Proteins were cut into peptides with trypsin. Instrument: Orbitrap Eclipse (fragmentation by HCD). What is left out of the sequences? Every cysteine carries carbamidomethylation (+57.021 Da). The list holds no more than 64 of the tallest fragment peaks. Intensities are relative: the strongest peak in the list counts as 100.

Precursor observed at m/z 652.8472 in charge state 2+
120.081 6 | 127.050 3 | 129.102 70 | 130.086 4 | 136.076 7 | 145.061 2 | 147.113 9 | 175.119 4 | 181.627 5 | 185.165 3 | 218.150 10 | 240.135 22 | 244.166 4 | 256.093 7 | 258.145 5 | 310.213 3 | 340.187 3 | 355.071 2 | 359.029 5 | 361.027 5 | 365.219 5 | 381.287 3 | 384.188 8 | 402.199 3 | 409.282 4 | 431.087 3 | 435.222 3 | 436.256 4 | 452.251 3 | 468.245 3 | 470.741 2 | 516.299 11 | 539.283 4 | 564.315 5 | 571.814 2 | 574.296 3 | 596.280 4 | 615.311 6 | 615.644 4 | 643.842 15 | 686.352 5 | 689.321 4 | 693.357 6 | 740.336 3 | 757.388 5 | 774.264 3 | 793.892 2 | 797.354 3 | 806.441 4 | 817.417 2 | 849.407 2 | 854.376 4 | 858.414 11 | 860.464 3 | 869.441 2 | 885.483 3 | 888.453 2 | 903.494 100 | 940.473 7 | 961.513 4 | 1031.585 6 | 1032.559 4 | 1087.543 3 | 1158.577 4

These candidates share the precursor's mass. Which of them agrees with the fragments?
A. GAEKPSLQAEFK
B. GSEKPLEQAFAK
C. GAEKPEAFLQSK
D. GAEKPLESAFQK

B - GSEKPLEQAFAK.

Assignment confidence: very high
Explained peaks: 147.113 -> y(1), 218.150 -> y(2), 365.219 -> y(3), 436.256 -> y(4), 564.315 -> y(5), 693.357 -> y(6), 806.441 -> y(7), 903.494 -> y(8), 452.251 -> y(8)²⁺, 1031.585 -> y(9), 516.299 -> y(9)²⁺, 145.061 -> b(2), 402.199 -> b(4), 869.441 -> b(8), 435.222 -> b(8)²⁺, 940.473 -> b(9), 470.741 -> b(9)²⁺, 1087.543 -> b(10), 1158.577 -> b(11), 129.102 -> y(1)-H2O, 130.086 -> y(1)-NH3, 885.483 -> y(8)-H2O, 571.814 -> y(10)-H2O²⁺, 127.050 -> b(2)-H2O, 256.093 -> b(3)-H2O, 384.188 -> b(4)-H2O, 643.842 -> p-H2O²⁺, 240.135 -> internal EK-H2O, 258.145 -> internal EK, 340.187 -> internal PLE, 468.245 -> internal PLEQ, 539.283 -> internal PLEQA, 686.352 -> internal PLEQAF, 120.081 -> imm F
Likely also present: LKEQQLEEAAKDQEAAR, charge 3, m/z 653.01; its peaks: 175.119 -> y(1), 574.296 -> y(5), 689.321 -> y(6), 817.417 -> y(7), 888.453 -> y(8)